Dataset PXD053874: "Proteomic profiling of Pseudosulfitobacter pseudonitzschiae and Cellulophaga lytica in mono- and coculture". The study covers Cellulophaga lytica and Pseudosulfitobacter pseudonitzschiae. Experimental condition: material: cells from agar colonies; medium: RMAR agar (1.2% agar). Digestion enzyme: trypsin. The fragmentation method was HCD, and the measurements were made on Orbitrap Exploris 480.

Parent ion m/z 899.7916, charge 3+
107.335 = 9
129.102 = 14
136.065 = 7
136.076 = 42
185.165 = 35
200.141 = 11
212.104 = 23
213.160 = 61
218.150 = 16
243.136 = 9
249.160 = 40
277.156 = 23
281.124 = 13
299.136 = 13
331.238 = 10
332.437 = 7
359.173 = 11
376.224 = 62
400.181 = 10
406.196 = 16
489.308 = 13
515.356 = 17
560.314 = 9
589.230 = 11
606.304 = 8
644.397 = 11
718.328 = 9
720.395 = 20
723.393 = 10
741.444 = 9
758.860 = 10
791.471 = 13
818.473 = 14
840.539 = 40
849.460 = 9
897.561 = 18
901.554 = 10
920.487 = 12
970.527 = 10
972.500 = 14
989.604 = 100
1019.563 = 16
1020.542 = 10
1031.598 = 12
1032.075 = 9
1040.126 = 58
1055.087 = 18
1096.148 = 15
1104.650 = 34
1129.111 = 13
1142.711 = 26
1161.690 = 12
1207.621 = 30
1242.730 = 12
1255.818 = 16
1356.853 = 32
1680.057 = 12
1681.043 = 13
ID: DDPNFGIVLKDYLGMNNFDVVLAK
Reliability: highly likely
Share of listed intensity explained: 18% | Bond coverage: 8 of 23 | Protein's organism: Cellulophaga lytica | Specificity: one end was not made by the enzyme | Order not shown by the fragments: D1-F5, G6-V8, L9-L13, G14-M15, D19-V21, A23-K24
Fragment ions:
* 129.102 = y1-H2O
* 136.076 = imm(Y)
* 200.141 = y2-H2O
* 218.150 = y2
* 331.238 = y3
* 589.230 = b5
* 644.397 = y6
* 791.471 = y7
* 920.487 = y16(2+)
* 1019.563 = y9
* 1055.087 = y19(2+)
* 1207.621 = y11